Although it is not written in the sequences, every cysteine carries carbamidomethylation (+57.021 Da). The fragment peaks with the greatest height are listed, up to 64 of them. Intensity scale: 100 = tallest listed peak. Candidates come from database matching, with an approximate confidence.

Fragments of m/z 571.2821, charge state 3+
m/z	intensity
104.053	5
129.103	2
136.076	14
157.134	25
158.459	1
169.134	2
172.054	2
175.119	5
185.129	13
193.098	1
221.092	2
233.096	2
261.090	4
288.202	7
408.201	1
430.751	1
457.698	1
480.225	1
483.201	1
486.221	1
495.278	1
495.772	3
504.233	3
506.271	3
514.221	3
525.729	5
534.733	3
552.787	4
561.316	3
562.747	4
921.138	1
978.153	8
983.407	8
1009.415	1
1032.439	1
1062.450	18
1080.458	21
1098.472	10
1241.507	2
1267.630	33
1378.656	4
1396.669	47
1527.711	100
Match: ALMEYDESLRSELR
ID confidence: 99%
Molecular formula: C72H118N20O26S; Mass error: -0.1 ppm; Bonds covered: 8 of 13; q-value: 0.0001; Protein: Small ribosomal subunit protein uS9 (rpsI, P0A7X5); Protein positions: 86-99; Organism: Escherichia coli; Observed mass: 1710.824 Da
Annotation: {"104.053": "imm. M", "136.076": "imm. Y", "157.134": "a2", "175.119": "y1", "185.129": "b2", "233.096": "internal ME-CO", "261.090": "internal ME", "288.202": "y2", "430.751": "y7(2+)", "495.278": "y8(2+)", "552.787": "y9(2+)", "1267.630": "y10", "1378.656": "y11-H2O", "1396.669": "y11", "1527.711": "y12"}

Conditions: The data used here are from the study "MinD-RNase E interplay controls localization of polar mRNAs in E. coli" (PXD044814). Sampled organism(s): Escherichia coli. Sample conditions: strain: chi1488 (minicell-producing); material: minicells (cell poles); extract: anti-GFP pull-down of MS2-GFP-bound RNA, on-bead tryptic digest. Proteolysis was carried out with trypsin. Acquisition instrument: Q Exactive Plus. Fragment peaks have been charge-reduced to 1+ wherever their charge could be determined.